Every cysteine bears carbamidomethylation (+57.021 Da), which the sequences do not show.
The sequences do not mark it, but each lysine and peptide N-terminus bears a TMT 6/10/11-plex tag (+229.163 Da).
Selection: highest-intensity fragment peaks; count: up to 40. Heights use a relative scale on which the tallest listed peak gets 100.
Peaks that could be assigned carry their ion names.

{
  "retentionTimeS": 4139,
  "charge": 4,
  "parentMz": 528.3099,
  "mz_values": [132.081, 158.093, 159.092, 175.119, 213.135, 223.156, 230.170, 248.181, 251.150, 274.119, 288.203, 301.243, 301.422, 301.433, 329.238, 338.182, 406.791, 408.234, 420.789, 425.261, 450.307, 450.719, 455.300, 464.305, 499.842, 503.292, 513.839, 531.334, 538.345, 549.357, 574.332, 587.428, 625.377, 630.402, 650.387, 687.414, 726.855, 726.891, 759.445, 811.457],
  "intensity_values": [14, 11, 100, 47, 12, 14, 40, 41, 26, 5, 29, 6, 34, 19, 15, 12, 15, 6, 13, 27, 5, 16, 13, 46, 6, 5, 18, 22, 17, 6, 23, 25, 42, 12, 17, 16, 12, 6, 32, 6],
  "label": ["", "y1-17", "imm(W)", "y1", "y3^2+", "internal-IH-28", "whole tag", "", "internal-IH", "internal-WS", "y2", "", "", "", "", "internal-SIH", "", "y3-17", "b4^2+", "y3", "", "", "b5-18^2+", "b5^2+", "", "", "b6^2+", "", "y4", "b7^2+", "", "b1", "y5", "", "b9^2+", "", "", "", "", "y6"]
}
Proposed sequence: KPGVSVASDWSIHLR, probability 99%
Mods: only the fixed ones
Chemical formula: C90[13C]8H158N24[15N]2O25
Precursor error: +0.2 ppm
Taxon: Mus musculus
Observed mass: 2109.210 Da
Order taken from the database: P2-V4, S8-D9

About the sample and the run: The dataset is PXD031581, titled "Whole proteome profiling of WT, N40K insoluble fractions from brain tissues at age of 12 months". The sample originates from Mus musculus. Sample conditions: run type: fraction series; material: hippocampus; time: 12 months of age; extract: RIPA-insoluble fraction (8 M urea, 2% SDS); tmt mix: wild type and N40K transgenic; fraction: 29. Proteins were subjected to digestion with trypsin. Run on Q Exactive HF, fragmented with HCD.